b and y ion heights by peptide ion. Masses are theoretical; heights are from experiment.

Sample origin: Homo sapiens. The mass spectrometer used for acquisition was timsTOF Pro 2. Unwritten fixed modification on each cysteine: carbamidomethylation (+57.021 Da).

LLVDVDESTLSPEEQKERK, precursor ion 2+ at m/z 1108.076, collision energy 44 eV
655.366 <55.1> b6
688.410 <100.0> y5
817.453 <98.3> y6
1043.548 <19.5> y8
1130.580 <84.8> y9

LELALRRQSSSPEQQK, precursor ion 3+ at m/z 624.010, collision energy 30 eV
275.171 <53.7> y2
403.230 <55.9> y3
426.774 <100.0> b7²⁺
490.804 <76.1> b8²⁺
577.836 <11.2> b10²⁺
587.794 <64.4> y10²⁺
621.352 <86.7> b11²⁺
669.878 <27.1> b12²⁺
734.399 <67.5> b13²⁺
798.429 <62.7> b14²⁺
803.389 <25.5> y7
814.447 <62.7> y14²⁺
862.458 <66.5> b15²⁺
878.969 <41.0> y15²⁺
1018.480 <21.8> y9

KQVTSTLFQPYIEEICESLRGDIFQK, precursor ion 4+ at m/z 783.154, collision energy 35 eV
257.161 <23.6> b2
275.171 <6.1> y2
356.229 <39.4> b3
422.240 <28.2> y3
535.324 <23.9> y4
565.814 <27.3> b10²⁺
645.357 <31.5> b6
676.835 <33.6> y11²⁺
707.372 <23.9> y6
733.377 <33.3> y12²⁺
758.441 <95.5> b7
797.898 <13.3> y13²⁺
862.420 <23.0> y14²⁺
863.473 <30.6> y7
905.509 <59.7> b8
918.962 <28.5> y15²⁺
969.487 <36.7> b16²⁺
1000.493 <23.9> y16²⁺
1033.568 <68.2> b9
1049.020 <100.0> y17²⁺
1113.049 <35.2> y18²⁺
1130.620 <28.5> b10
1293.684 <28.8> b11
1352.663 <13.9> y11

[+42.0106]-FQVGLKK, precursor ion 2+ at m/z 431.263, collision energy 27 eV
275.208 <28.2> y2
318.145 <28.2> b2
388.292 <34.5> y3
417.213 <26.9> b3
445.313 <100.0> y4
474.235 <28.2> b4
587.319 <42.8> b5
715.414 <44.7> b6